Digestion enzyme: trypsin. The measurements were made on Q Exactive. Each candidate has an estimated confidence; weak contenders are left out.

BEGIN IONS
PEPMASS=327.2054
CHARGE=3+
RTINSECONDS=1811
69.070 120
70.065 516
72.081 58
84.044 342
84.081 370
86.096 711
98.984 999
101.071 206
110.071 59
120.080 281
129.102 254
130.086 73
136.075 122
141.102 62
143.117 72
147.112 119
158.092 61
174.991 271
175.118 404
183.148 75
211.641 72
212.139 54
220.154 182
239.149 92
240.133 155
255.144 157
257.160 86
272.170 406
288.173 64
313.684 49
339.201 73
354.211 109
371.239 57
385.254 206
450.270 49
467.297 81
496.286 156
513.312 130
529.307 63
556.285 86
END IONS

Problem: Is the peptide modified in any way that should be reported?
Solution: None to report.

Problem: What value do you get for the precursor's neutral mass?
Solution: Evaluating 3 × (m/z − 1.00728) gives 978.594 Da.

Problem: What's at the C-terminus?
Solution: Residue: arginine (R).

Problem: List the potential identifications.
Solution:
#1 KQPIQLPR, 99%

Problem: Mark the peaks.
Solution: P immonium (70.07) | Q-NH3 immonium (84.04) | K-NH3 immonium (84.08) | L/I immonium (86.10) | Q immonium (101.07) | b2-H2O++ (120.08) | y1-NH3+ (158.09) | y1+ (175.12) | b2-H2O+ (239.15) | b2-NH3+ (240.13) | y2-NH3+ (255.14) | b2+ (257.16) | y2+ (272.17) | internal QPI (339.20) | b3+ (354.21) | y3+ (385.25) | b4-NH3+ (450.27) | b4+ (467.30) | y4-NH3+ (496.29) | y4+ (513.31)